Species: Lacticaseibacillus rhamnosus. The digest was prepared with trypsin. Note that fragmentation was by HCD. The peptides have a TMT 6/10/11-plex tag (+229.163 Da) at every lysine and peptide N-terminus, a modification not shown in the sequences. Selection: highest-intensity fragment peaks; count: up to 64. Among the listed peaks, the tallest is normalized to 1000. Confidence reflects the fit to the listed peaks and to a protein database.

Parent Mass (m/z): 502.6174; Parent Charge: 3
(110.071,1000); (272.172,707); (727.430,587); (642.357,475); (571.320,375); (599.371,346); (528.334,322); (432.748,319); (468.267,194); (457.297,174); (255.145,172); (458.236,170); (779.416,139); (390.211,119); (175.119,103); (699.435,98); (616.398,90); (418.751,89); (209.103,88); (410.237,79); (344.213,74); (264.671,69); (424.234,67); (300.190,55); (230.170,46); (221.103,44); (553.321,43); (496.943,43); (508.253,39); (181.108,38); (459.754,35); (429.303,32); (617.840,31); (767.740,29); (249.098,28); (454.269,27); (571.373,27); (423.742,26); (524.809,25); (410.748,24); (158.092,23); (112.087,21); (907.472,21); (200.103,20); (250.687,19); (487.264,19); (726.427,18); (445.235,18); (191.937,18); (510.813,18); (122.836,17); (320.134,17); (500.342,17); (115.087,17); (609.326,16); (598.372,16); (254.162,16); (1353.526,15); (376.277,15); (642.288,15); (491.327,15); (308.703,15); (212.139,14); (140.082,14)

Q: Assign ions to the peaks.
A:
175.119  y1
272.172  y2
458.236  y4
571.320  y5
642.357  y6
779.416  y7
390.211  y7(2+)
907.472  y8
344.213  b1
457.297  b2
528.334  b3
599.371  b4
727.430  b5
432.748  b6(2+)
468.267  b7(2+)
524.809  b8(2+)
553.321  b9(2+)
617.840  b10(2+)
158.092  y1-17
254.162  y2-18
255.145  y2-17
445.235  y8-18(2+)
423.742  b6-18(2+)
424.234  b6-17(2+)
459.754  b7-17(2+)
609.326  b10-17(2+)
429.303  a2
500.342  a3
571.373  a4
699.435  a5
496.943  parent-17(3+)
181.108  int(HA-28)
200.103  int(AQ)
209.103  int(HA)
110.071  Imm-H
112.087  Imm-R-17
230.170  tag ion

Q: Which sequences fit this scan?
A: {"NLAAQHALGEPR": "confident"}

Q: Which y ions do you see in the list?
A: y1, y2, y4, y5, y6, y7 and y8.

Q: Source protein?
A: FAD-dependent oxidoreductase (HWN39_08870, A0A7Y7UIM5), residues 444 to 455 (shared; other genes: 3).